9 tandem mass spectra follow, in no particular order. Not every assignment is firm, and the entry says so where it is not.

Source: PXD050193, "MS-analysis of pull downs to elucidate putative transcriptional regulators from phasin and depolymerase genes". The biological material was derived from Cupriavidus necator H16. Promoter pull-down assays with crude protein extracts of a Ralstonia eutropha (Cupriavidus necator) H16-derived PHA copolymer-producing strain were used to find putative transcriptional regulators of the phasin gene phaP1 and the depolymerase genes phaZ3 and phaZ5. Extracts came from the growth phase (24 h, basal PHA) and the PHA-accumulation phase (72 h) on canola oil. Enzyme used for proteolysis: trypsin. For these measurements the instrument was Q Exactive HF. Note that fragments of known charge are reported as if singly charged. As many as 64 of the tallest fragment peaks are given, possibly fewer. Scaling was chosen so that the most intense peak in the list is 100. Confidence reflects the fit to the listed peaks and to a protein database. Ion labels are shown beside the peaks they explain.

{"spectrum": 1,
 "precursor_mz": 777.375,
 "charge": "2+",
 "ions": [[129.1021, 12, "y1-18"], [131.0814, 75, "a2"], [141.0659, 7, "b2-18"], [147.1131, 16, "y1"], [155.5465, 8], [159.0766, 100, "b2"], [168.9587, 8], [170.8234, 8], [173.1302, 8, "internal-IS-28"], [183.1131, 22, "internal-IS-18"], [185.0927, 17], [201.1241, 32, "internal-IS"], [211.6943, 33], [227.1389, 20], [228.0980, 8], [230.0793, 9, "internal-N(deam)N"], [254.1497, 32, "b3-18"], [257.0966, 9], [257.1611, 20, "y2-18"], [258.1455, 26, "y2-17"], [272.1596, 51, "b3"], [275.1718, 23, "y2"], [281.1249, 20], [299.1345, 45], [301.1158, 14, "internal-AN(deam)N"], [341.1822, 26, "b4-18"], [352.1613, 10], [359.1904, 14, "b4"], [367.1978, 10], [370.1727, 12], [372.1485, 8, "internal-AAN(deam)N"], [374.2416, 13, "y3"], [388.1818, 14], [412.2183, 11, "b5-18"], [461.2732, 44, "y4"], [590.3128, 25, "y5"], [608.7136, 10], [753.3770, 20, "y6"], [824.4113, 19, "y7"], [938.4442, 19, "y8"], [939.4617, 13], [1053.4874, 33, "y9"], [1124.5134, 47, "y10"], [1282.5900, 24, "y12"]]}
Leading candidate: SAISAAN(deam)NAYESVQK
Probability: 90%
Other candidates: SAISAANN(deam)AYESVQK - 10%

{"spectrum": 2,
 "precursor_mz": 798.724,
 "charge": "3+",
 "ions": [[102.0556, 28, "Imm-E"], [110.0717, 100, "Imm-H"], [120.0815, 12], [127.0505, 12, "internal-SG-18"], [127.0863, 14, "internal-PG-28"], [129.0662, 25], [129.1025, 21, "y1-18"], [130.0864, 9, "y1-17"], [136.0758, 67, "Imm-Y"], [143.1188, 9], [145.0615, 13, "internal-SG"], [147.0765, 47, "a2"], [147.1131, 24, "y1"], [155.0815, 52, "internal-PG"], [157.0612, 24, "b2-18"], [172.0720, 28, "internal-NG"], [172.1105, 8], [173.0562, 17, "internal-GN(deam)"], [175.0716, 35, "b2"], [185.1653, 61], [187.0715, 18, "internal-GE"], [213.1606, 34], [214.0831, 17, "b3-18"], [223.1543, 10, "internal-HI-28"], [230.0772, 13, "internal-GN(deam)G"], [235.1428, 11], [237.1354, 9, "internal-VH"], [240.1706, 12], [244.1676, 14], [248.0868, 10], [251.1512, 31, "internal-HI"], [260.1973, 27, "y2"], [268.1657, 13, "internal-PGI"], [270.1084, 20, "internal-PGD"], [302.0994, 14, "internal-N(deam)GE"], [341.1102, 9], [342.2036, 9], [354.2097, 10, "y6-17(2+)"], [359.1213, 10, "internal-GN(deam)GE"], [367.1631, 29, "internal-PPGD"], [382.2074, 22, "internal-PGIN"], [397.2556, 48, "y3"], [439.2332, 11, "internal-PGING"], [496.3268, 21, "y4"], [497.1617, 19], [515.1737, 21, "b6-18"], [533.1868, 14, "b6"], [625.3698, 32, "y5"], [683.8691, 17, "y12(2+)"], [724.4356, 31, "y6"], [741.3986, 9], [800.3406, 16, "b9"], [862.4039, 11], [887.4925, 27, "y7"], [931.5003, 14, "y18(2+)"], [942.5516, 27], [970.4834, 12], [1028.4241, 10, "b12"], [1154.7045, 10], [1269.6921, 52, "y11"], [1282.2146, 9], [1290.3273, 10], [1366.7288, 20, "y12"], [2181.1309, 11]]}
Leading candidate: SSGN(deam)GEPGINGGPPGDLYVEVHIK
Probability: 95%
Other candidates: none found

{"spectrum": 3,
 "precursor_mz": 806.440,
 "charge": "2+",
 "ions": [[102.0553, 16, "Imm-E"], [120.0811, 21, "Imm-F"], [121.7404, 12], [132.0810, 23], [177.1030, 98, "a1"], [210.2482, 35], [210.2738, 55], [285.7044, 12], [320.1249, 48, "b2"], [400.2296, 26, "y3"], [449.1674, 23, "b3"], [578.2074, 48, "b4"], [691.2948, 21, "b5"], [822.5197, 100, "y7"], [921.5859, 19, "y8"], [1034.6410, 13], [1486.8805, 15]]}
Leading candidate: (cam)-FDEEIVPVLIPQR
Probability: 70%
Other candidates: none found

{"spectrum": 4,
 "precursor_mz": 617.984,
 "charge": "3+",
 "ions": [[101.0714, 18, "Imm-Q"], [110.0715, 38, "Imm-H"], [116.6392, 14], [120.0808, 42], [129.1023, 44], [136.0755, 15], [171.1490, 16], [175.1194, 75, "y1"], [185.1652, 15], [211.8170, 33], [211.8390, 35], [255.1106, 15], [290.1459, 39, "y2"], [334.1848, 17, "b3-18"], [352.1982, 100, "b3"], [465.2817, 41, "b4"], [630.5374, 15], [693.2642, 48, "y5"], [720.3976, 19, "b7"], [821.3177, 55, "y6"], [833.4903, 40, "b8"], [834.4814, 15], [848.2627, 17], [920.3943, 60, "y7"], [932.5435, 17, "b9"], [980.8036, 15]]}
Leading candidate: ITHIPTGIVVQC(cam)QN(deam)DR
Probability: 95%
Other candidates: none found

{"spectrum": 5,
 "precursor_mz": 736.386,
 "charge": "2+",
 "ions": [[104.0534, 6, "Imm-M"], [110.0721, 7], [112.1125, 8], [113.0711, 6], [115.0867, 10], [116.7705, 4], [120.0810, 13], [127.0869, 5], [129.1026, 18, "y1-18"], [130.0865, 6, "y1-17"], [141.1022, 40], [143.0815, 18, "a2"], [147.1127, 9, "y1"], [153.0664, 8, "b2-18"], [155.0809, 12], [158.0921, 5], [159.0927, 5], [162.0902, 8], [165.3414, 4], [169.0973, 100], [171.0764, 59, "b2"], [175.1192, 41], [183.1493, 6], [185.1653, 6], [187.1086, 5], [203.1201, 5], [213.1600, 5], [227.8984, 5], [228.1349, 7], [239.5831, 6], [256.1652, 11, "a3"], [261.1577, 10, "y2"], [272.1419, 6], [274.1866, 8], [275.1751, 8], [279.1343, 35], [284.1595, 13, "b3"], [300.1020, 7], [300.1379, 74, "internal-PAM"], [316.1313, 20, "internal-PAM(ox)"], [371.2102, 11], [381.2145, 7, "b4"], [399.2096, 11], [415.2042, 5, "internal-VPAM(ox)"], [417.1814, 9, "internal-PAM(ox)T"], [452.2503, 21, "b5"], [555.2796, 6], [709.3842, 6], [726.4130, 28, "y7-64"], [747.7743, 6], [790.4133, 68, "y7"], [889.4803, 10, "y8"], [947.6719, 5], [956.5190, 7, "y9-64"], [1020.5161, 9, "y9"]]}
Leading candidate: (ac)-AGLPAMVPAM(ox)TINK
Probability: 85%
Other candidates: none found

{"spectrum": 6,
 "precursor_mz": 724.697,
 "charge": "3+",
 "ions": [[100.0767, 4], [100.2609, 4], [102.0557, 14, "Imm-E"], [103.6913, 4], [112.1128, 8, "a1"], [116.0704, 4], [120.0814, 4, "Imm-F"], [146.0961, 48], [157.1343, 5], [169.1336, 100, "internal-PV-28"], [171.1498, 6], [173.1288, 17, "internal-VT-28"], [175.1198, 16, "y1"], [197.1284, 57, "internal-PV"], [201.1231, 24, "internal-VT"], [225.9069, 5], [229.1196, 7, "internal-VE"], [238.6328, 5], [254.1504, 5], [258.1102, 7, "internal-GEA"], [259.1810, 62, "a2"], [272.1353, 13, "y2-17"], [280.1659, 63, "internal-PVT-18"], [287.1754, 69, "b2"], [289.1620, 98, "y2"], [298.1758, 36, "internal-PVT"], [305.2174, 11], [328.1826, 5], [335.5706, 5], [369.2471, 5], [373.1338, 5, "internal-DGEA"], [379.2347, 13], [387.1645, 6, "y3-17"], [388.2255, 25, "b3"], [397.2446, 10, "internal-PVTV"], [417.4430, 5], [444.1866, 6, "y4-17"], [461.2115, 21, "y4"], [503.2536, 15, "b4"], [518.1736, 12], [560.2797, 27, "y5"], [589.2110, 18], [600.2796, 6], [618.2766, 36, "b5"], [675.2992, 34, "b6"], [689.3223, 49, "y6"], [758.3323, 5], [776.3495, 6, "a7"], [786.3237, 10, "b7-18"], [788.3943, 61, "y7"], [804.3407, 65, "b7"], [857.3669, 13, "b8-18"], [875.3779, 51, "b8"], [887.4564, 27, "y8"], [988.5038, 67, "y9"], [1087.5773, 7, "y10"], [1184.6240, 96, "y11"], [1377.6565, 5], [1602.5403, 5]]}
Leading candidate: (+26)-IFTDDGEAIPVTVVEVGDNR
Probability: 90%
Other candidates: none found

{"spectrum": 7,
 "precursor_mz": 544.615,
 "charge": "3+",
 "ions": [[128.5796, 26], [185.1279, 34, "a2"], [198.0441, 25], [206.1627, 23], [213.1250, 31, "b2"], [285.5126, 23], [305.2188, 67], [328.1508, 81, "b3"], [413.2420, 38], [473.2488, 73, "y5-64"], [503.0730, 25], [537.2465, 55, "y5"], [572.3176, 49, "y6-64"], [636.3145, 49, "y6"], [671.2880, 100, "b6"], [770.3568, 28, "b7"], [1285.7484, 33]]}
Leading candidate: (+26)-VSDIDDVILVGGM(ox)TR
Probability: 40%
Other candidates: none found

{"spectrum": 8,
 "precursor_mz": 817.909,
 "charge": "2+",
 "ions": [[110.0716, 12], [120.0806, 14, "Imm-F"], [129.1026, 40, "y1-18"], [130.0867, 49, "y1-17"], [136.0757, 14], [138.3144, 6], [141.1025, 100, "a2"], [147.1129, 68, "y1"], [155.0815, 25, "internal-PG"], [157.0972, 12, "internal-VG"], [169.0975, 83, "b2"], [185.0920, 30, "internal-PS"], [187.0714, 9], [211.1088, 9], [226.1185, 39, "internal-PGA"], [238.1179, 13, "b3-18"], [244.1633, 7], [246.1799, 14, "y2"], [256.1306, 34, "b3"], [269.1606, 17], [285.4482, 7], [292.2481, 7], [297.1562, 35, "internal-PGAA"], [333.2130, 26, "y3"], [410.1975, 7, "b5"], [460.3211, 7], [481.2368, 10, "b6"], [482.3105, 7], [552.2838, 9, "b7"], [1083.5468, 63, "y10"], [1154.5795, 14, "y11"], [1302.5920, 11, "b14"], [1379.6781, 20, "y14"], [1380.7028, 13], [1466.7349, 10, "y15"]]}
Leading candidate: APSPGAAPFVNVGDSVK, carrying a sodium ion in place of a proton (+21.982 Da) at an undetermined site
Probability: 90%
Other candidates: none found

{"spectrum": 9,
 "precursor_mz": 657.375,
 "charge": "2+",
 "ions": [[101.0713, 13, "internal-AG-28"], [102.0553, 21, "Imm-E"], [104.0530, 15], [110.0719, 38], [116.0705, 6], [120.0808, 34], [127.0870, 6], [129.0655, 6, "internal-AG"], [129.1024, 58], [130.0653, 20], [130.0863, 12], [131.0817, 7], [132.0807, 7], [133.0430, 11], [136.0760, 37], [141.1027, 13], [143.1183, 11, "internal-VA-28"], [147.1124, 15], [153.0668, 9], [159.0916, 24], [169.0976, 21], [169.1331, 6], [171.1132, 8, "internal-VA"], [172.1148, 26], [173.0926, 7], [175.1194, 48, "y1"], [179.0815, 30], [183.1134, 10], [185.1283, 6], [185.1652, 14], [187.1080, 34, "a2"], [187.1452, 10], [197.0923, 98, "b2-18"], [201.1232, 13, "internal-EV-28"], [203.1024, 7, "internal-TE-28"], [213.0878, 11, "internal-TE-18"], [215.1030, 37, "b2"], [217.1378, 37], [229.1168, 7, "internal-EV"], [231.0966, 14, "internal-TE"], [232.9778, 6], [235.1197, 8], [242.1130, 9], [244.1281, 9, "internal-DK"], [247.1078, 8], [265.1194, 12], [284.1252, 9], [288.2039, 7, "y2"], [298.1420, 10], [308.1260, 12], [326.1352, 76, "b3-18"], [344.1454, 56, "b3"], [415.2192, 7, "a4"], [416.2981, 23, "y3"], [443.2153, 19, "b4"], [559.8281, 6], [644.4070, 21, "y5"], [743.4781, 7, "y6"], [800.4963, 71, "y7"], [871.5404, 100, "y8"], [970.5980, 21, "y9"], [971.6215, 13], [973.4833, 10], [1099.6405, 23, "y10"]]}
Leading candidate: (ac)-ATEVAGVIDKIR
Probability: 85%
Other candidates: none found